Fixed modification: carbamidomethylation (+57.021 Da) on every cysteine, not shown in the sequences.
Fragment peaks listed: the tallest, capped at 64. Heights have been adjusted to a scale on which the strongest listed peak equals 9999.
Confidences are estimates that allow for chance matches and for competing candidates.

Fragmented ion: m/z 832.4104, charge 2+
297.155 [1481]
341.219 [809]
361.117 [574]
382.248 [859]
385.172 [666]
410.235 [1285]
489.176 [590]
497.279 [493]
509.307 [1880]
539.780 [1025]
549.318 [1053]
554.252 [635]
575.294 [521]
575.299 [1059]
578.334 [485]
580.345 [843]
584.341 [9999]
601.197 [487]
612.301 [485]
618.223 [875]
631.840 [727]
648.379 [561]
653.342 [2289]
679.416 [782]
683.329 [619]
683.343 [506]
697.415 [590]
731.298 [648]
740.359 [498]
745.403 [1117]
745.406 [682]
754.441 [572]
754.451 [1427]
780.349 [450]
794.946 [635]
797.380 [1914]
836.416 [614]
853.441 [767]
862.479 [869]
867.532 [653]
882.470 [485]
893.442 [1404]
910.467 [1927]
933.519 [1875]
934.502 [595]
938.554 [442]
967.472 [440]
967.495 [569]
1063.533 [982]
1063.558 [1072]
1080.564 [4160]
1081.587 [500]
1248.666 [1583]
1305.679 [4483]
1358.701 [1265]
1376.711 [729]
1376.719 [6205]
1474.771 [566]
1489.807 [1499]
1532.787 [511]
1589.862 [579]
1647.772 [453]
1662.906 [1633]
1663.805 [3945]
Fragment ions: parent at 1663.805 | y8 at 933.519 | y4 at 549.318 | b5 at 618.223 | y7 at 862.479 | b6 at 731.298 | b4 at 489.176 | b3 at 361.117 | y5 at 648.379 | y13 at 1532.787 | b5-NH3 at 601.197
Candidate: MNDQEIADVVNFIR - 90%
Modifications: none; Theoretical neutral mass: 1662.8036 Da; Mass error: +1.6 ppm; Explained intensity: 15%; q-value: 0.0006; Precursor neutral mass: 1662.806 Da

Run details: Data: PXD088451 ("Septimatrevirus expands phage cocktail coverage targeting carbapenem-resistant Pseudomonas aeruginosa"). Proteins were digested with trypsin. Which instrument? timsTOF HT.